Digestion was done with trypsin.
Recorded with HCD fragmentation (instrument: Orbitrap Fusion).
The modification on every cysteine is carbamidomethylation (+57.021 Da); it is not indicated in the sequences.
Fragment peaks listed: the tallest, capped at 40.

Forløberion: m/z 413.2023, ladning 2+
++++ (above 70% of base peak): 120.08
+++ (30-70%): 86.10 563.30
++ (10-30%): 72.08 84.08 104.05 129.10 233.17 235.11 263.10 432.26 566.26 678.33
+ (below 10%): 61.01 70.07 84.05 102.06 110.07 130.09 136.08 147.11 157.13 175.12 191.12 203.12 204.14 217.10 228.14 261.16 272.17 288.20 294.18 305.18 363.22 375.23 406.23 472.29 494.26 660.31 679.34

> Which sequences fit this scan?
FDMGSLR (99%)

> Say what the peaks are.
| m/z | ion |
|---|---|
| 86.10 | imm. L/I |
| 104.05 | imm. M |
| 120.08 | imm. F |
| 175.12 | y1 |
| 235.11 | a2 |
| 263.10 | b2 |
| 288.20 | y2 |
| 375.23 | y3 |
| 432.26 | y4 |
| 563.30 | y5 |
| 660.31 | y6-H2O |
| 678.33 | y6 |

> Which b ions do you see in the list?
b2.

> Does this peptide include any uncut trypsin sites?
None were missed.

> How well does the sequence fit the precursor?
Against the calculated m/z of 413.1998, the error is +6.0 ppm.

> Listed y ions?
y1, y2, y3, y4, y5 and y6.